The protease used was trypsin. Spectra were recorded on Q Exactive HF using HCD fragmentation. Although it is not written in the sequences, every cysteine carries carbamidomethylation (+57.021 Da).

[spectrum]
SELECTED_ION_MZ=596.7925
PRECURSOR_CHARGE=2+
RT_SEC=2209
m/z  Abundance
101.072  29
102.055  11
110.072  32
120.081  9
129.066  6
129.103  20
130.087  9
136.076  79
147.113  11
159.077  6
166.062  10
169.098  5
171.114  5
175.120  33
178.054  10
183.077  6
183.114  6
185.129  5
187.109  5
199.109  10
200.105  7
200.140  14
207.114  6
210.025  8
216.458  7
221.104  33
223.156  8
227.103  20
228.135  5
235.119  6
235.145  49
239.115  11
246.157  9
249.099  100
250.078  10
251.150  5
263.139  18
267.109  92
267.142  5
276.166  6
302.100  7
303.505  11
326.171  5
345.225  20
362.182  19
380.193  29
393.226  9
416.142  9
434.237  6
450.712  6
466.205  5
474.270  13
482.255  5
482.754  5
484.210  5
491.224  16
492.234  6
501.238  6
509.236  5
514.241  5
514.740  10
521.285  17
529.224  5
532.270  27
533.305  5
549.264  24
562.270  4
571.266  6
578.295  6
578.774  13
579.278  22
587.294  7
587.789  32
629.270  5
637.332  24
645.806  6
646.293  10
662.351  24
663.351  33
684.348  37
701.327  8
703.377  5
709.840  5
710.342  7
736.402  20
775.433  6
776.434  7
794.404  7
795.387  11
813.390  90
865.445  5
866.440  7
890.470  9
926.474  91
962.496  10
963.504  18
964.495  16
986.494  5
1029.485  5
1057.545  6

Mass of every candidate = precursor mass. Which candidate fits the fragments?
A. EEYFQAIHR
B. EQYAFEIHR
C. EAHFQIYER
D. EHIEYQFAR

Which one? D, EHIEYQFAR.

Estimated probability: 0.99
Fragment ions: 101.07 -> imm Q; 102.06 -> a1; 110.07 -> imm H; 120.08 -> imm F; 136.08 -> imm Y; 175.12 -> y1; 223.16 -> internal HI-28; 239.12 -> a2; 246.16 -> y2; 249.10 -> b2-18; 251.15 -> internal HI; 267.11 -> b2; 362.18 -> b3-18; 380.19 -> b3; 393.23 -> y3; 491.22 -> b4-18; 509.24 -> b4; 521.29 -> y4; 532.27 -> y8^2+; 587.79 -> prec-18^2+; 684.35 -> y5; 795.39 -> y6-18; 813.39 -> y6; 926.47 -> y7